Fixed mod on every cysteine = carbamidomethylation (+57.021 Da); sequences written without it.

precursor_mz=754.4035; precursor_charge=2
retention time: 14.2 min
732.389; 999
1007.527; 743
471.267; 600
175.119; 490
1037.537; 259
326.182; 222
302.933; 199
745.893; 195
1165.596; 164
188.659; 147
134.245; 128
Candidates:
- TTAARPNPVEQPAR [probable, 90%]
Mods: none
Formula: C63H106N22O21
Monoisotopic mass: 1506.7903 Da
Error: +1.4 ppm
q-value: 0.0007
Protein: WD-repeat protein (FRAAL0698, Q0RST7)
Location: 339-352
Order not fixed by the main ion series: T1-R5, P6-E10, P12-A13
Explained peaks: {"175.119": "y1", "471.267": "y4", "1007.527": "y9", "1037.537": "b10", "1165.596": "b11", "326.182": "y3-NH3", "745.893": "p-NH3++"}

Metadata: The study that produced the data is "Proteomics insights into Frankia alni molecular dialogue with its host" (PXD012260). Biological source: Frankia alni ACN14a. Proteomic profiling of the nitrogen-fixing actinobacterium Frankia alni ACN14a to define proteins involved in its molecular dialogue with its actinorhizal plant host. Sample conditions: strain: ACN14a. Digestion of the proteins employed trypsin. For these measurements the instrument was Q Exactive.